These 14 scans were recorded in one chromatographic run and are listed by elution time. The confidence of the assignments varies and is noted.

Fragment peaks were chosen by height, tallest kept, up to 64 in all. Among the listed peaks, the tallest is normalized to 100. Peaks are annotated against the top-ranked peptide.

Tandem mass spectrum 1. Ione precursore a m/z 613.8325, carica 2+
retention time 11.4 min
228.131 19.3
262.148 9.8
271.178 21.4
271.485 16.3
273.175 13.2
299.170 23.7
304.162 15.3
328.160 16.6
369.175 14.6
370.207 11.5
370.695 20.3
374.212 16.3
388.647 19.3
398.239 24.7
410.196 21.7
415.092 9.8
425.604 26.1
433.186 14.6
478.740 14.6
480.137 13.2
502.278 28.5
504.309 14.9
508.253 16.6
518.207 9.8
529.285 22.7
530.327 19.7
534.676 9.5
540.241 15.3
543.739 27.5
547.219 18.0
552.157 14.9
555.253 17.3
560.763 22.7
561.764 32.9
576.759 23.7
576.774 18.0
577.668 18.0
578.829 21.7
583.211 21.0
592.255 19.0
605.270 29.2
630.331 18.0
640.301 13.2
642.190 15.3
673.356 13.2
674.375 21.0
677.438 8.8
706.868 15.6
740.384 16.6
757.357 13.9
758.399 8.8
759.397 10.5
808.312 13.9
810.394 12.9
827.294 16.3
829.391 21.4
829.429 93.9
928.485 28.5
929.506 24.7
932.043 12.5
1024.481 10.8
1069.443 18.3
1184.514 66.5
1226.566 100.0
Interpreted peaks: y3 +AQR = 374.21 | y4 +Q = 502.28 | y5 +Q = 630.33 | y6 +Q = 758.40 | y7 +A = 829.43 | y8 +V = 928.49 | b4 = 299.17 | b5 +V = 398.24 | a4 = 271.18
Putative peptide: AGAVVAQQQAQR
Conf.: very strong, 99%

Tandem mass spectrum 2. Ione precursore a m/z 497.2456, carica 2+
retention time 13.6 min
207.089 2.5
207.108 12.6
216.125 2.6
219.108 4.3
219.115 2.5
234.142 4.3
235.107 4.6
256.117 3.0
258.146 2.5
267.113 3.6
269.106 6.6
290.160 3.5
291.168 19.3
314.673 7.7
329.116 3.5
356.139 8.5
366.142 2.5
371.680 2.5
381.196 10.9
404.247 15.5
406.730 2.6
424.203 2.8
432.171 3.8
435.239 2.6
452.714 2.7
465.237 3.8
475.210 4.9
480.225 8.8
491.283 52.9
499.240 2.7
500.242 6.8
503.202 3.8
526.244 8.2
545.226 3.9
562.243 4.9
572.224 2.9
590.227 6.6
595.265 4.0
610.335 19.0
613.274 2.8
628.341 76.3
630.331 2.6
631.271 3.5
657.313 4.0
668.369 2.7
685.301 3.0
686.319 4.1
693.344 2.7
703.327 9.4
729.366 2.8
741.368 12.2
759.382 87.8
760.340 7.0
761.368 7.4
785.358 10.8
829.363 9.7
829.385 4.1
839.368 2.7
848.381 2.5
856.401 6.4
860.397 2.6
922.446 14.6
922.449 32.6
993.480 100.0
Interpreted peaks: y2 +SK = 234.14 | y3 +G = 291.17 | y4 +L = 404.25 | y5 +S = 491.28 | y6 +H = 628.34 | y6 2+ = 314.67 | y7 +M = 759.38 | y8 +Y = 922.45 | b2 +AY = 235.11 | b3 +M = 366.14 | b4 +H = 503.20 | b6 +SL = 703.33 | b7 +G = 760.34 | y6-H2O = 610.34 | y7-H2O = 741.37 | y7-NH3 2+ = 371.68 | y8-H2O 2+ = 452.71 | b5-H2O = 572.22 | b6-H2O = 685.30 | b8-H2O = 829.36 | a4 = 475.21 | precursor = 993.48 | SLG internal = 258.15 | MH internal = 269.11 | MHS internal = 356.14 | YMH internal = 432.17
Putative peptide: AYMHSLGSK
Conf.: very strong, 99%

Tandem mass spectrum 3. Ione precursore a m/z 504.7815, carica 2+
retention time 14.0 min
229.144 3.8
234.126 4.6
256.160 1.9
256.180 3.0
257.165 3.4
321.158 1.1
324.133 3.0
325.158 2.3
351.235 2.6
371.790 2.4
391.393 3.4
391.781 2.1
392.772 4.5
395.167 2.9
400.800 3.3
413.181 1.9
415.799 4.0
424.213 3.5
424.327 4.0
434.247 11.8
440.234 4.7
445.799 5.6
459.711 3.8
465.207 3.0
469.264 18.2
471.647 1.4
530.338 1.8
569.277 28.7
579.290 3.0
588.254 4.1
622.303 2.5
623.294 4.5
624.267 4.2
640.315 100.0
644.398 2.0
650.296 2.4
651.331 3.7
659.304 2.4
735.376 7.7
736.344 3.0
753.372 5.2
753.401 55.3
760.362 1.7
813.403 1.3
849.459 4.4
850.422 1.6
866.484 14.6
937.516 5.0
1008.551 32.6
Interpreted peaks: y3 +H[Carbamidomethyl]AR = 440.23 | y4 +E = 569.28 | y5 +A = 640.32 | y6 +I = 753.40 | y7 +L = 866.48 | y8 +A = 937.52 | y8 2+ = 469.26 | y5-H2O = 622.30 | y5-NH3 = 623.29 | y7-NH3 = 849.46 | b4-H2O = 351.24 | precursor = 1008.55 | AEH[Carbamidomethyl] internal = 395.17
Putative peptide: AALIAEH[Carbamidomethyl]AR
Conf.: moderate, 70%

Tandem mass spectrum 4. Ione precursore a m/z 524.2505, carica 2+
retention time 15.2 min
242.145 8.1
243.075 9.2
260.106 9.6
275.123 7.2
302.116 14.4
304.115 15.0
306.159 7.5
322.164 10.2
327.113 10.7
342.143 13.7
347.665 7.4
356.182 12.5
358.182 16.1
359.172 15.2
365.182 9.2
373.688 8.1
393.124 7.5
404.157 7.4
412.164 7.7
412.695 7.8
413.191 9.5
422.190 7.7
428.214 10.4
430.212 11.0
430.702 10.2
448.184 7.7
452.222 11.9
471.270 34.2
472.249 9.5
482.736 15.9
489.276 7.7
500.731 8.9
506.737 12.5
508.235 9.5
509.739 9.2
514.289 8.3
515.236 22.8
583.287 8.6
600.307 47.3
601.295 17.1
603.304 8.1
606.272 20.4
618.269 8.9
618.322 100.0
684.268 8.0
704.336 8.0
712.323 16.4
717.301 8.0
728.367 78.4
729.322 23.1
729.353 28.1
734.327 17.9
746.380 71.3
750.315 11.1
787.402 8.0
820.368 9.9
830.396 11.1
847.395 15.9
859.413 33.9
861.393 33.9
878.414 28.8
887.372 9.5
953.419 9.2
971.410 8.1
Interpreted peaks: -
Putative peptide: no confident match

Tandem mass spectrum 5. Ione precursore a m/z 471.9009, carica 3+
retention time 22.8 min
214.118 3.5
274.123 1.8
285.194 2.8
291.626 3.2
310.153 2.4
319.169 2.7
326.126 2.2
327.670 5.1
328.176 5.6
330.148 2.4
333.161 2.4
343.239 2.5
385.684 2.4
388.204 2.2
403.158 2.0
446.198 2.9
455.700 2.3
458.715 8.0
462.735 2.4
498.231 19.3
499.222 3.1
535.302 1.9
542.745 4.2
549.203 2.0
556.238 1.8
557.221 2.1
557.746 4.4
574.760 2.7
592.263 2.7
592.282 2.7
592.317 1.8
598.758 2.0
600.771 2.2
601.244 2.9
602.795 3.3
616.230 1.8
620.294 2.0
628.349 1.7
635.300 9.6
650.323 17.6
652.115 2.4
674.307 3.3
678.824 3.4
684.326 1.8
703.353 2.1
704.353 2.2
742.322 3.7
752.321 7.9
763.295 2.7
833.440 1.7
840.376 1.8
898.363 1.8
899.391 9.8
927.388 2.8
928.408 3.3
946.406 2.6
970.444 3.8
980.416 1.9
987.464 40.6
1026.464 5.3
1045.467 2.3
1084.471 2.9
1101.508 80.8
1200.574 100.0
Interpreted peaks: y4 = 498.23 | y5 2+ +R = 327.67 | y7 2+ +FD = 458.72 | y8 +A = 987.46 | y9 +N = 1101.51 | y10 +V = 1200.57 | y11 2+ +V = 650.32 | b3 +GGV = 214.12 | b12 2+ = 620.29 | y6-NH3 = 752.32 | y7-NH3 = 899.39 | y8-NH3 = 970.44 | y9-NH3 = 1084.47 | y9-NH3 2+ = 542.75 | y10-NH3 2+ = 592.28
Putative peptide: GGVVNAFDREPD[Dehydrated]R
Conf.: weak, 50%
Other possibilities: GGVVNAFDRE[Dehydrated]PDR (weak, 40%)
Too few site-determining ions to place the modification firmly.

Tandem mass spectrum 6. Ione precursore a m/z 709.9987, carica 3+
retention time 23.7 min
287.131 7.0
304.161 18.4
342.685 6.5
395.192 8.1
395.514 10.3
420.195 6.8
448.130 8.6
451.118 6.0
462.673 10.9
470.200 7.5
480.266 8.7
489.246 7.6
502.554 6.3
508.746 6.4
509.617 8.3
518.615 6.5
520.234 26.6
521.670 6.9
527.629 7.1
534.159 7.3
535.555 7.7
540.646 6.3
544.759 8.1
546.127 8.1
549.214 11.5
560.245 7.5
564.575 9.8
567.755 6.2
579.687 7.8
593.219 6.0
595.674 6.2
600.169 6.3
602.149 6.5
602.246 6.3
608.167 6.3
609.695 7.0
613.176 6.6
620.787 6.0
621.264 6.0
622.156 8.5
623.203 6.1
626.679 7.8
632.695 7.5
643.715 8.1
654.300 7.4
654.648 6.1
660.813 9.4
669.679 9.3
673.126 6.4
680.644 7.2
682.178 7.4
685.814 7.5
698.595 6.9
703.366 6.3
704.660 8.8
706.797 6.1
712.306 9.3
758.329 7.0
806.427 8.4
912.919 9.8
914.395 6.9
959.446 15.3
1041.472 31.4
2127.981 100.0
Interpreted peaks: y2 +ER = 304.16 | y4 +TD = 520.23 | y8 = 1041.47 | y10 2+ +AQ = 620.79 | b9 = 959.45 | b16 2+ = 912.92 | y2-NH3 = 287.13 | y11-NH3 2+ = 685.81 | precursor = 2127.98
Putative peptide: APSADK[Carbamidomethyl]NFAQPWTHTDER
Conf.: very weak, 30%
Other possibilities: [Carbamidomethyl]-APSADKNFAQPWTHTDER (very weak, 5%)
Too few site-determining ions to place the modification firmly.

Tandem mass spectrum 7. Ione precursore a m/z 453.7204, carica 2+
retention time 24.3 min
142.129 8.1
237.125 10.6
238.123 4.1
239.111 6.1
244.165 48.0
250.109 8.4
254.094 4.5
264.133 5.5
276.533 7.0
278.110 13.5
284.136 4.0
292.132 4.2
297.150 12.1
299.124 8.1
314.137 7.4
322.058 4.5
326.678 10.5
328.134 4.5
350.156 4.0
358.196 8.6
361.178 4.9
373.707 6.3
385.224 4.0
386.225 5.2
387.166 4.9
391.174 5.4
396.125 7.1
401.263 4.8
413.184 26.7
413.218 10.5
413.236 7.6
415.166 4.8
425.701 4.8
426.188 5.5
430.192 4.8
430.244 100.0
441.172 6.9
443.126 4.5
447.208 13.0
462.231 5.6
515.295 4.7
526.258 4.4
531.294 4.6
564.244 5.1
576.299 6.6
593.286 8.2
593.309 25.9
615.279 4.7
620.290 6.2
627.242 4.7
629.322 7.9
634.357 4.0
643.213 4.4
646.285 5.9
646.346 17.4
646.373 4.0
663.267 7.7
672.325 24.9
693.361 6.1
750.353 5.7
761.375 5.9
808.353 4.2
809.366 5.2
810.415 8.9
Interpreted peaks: y2 +PK = 244.17 | y3 +W = 430.24 | y4 +Y = 593.31 | b3 +ET[Dehydrated]T = 314.14 | b5 +YW = 663.27 | y3-NH3 = 413.22
Putative peptide: ET[Dehydrated]TYWPK
Conf.: very weak, 30%
Other possibilities: ETT[Dehydrated]YWPK (very weak, 30%); E[Dehydrated]TTYWPK (very weak, 20%)
Too few site-determining ions to place the modification firmly.

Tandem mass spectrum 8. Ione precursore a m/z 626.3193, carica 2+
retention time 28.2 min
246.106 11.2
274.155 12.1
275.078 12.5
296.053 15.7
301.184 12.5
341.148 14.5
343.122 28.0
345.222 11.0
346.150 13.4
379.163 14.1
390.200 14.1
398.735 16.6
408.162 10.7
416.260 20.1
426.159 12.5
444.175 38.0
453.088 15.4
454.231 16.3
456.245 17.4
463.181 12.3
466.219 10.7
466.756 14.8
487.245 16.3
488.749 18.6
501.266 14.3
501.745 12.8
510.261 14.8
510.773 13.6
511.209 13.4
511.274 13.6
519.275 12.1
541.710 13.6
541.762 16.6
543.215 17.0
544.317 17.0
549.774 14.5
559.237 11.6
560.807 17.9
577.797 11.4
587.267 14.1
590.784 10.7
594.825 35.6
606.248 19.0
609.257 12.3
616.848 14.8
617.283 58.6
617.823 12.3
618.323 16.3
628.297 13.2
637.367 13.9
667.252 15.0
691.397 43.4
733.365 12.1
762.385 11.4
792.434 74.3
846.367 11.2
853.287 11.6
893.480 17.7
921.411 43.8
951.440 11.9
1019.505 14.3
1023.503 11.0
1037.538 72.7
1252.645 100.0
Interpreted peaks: y3 +LGR = 345.22 | y4 +A = 416.26 | y5 +Q = 544.32 | y6 +F = 691.40 | y7 +T = 792.43 | y8 +T = 893.48 | y10 +SG = 1037.54 | y10 2+ = 519.28 | y9-H2O 2+ = 466.76 | y10-H2O 2+ = 510.26 | b4-H2O = 341.15 | SGT internal = 246.11
Putative peptide: VDSGTTFQALGR
Conf.: very strong, 99%

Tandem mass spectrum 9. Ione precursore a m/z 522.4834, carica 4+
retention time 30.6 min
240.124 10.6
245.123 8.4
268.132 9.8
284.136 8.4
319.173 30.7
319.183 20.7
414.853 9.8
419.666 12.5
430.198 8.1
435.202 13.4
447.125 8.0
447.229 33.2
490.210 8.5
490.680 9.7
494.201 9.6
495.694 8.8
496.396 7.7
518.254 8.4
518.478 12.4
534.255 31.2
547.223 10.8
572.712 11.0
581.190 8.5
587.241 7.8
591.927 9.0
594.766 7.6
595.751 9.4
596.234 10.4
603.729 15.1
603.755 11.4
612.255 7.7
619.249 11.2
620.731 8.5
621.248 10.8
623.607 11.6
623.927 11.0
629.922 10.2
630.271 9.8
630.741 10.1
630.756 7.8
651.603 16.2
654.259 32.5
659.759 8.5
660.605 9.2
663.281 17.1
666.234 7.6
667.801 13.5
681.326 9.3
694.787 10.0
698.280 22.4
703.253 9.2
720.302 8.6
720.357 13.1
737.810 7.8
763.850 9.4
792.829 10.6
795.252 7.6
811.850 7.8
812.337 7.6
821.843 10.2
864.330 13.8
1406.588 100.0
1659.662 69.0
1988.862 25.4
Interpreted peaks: y3 +GSR = 319.17 | y4 +Q = 447.23 | y5 +S = 534.26 | y6 +F = 681.33 | y16 = 1659.66 | b14 = 1406.59 | y2-NH3 = 245.12 | y4-NH3 = 430.20 | y15-H2O 2+ = 792.83
Putative peptide: VTNIGGDGLNPNTDFSQGSR and a calcium ion in place of two protons (+37.947 Da), position not fixed by the fragments
Conf.: weak, 40%

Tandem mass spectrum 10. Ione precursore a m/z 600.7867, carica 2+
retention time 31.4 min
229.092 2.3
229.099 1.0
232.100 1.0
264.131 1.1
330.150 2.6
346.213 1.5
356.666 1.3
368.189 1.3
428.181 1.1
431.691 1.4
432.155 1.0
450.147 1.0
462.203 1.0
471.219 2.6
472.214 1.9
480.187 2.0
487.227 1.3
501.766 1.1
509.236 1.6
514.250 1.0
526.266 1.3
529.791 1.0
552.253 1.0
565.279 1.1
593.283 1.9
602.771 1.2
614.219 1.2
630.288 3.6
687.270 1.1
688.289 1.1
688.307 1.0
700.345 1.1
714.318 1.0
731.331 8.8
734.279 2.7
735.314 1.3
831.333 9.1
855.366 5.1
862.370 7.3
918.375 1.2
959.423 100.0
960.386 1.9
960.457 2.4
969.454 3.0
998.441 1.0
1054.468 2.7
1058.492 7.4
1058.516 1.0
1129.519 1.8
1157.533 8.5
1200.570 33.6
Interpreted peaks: y4 = 346.21 | y6 +FD[Cation:Na] = 630.29 | y7 +T = 731.33 | y8 +M = 862.37 | y8 2+ = 431.69 | y9 +P = 959.42 | y10 +V = 1058.49 | y11 +A = 1129.52 | y11 2+ = 565.28 | b8 = 855.37 | b11 +AAG = 1054.47 | y7-NH3 = 714.32 | y9-H2O 2+ = 471.22 | b7-H2O = 700.35 | precursor = 1200.57 | PM internal = 229.10 | PMT internal = 330.15 | PMTFD[Cation:Na] internal = 614.22
Putative peptide: AAVPMTFDAAGK, carrying a sodium ion in place of a proton (+21.982 Da) at an undetermined site
Conf.: strong, 90%

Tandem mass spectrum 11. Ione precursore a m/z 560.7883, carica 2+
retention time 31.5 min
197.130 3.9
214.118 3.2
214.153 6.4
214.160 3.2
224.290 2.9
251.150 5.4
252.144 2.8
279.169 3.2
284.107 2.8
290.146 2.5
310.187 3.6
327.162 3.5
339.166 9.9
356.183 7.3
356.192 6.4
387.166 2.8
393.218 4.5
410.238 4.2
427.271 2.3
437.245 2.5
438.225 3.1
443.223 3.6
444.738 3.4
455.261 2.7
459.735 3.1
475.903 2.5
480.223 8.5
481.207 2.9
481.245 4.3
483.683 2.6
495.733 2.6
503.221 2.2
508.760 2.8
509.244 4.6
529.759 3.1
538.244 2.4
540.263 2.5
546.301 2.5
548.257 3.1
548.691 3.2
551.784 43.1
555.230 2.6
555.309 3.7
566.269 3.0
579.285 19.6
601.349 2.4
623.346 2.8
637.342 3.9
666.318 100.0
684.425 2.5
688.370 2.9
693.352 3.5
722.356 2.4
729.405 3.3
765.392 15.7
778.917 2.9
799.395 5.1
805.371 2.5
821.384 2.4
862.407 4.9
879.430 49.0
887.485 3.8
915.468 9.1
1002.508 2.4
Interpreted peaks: y2 +DR = 290.15 | y3 +W[Trp->Kynurenin] = 480.22 | y4 +V = 579.29 | y5 +S = 666.32 | y6 +V = 765.39 | y7 +N = 879.43 | b3 +QIN = 356.19 | b4 +V = 455.26 | y7-NH3 = 862.41 | b3-NH3 = 339.17 | b4-H2O = 437.25 | b6-H2O = 623.35 | a2 = 214.15 | precursor-H2O 2+ = 551.78 | NV internal = 214.12
Putative peptide: QINVSVW[Trp->Kynurenin]DR
Conf.: strong, 90%

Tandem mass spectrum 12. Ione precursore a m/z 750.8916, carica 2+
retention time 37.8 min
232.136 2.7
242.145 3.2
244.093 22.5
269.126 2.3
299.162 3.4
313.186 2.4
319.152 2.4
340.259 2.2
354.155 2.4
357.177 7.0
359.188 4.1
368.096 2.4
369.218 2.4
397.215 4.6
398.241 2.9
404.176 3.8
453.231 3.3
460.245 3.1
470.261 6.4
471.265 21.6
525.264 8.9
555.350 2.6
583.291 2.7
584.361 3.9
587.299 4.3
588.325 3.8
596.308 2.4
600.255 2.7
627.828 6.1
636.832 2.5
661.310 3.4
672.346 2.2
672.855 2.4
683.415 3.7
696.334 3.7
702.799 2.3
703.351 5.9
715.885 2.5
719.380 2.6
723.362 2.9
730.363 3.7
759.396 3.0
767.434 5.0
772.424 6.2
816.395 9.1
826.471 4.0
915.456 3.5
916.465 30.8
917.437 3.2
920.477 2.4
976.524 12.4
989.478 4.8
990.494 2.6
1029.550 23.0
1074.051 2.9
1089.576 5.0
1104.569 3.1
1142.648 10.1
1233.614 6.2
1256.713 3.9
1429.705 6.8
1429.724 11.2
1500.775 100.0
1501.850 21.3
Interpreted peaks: y2 +GR = 232.14 | y4 +LD = 460.25 | y7 +AIQ = 772.42 | y9 +GF = 976.52 | y10 +Q = 1104.57 | y11 +E = 1233.61 | y13 +PV = 1429.72 | b4 = 397.22 | b5 +Q = 525.26 | precursor = 1500.78
Putative peptide: APVEQGFAIQLDGR
Conf.: moderate, 80%

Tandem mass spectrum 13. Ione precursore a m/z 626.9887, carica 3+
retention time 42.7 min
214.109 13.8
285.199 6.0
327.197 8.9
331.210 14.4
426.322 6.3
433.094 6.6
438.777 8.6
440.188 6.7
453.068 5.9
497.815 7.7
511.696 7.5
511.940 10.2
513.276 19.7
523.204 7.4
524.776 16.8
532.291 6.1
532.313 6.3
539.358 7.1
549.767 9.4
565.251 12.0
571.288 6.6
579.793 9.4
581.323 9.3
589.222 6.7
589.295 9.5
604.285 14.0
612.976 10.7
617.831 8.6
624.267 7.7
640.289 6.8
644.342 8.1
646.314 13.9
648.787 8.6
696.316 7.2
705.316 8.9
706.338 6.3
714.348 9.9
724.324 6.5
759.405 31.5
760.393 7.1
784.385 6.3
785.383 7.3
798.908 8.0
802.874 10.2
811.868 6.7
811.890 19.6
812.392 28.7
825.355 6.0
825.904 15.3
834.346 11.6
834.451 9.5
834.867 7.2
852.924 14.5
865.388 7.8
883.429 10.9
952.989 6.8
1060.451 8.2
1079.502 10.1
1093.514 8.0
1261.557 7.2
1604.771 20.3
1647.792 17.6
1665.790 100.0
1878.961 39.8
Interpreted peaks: y3 +GVR = 331.21 | y6 +DEA = 646.31 | y7 +L = 759.41 | y17 2+ = 883.43 | y17 3+ = 589.30 | b4 = 327.20 | b6 +VL = 539.36 | y5-H2O = 513.28 | precursor = 1878.96
Putative peptide: IVGGVLDQTNVLDEAGVR, carrying an aluminium ion in place of three protons (+23.958 Da) at an undetermined site
Conf.: weak, 40%

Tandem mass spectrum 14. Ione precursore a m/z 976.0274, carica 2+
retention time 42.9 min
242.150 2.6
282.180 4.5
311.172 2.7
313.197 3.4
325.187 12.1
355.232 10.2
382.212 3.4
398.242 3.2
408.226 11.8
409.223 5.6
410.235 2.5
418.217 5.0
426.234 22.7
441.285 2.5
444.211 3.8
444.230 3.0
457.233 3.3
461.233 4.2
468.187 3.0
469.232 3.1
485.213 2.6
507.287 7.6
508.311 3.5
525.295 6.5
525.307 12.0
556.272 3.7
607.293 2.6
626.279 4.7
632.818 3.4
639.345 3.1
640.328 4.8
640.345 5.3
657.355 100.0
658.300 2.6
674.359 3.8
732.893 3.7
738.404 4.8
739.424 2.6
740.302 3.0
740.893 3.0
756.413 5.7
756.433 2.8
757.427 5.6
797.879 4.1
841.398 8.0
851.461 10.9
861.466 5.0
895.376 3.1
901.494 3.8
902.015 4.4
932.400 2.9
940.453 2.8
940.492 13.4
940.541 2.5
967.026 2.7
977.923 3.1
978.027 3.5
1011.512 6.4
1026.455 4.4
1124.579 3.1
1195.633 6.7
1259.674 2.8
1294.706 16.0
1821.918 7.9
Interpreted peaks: y4 = 461.23 | y6 +PV = 657.36 | y7 +V = 756.43 | b4 = 355.23 | b8 = 738.40 | b12 = 1195.63 | b13 +V = 1294.71 | y4-NH3 = 444.21 | y6-H2O = 639.35 | y6-NH3 = 640.33 | precursor-H2O 2+ = 967.03 | LAP internal = 282.18 | PVQ internal = 325.19 | PVQT internal = 426.23
Putative peptide: AVLAPGTQTENLVPVQTVN
Conf.: strong, 90%

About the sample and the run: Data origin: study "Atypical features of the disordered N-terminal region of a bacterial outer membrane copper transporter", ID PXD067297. Organism: Caulobacter vibrioides NA1000. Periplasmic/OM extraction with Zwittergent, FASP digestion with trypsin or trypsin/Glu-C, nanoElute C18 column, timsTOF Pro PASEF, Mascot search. Recorded for this sample: strain: NA1000; medium: PYE. Protease for the digest: trypsin. Acquired on timsTOF Pro.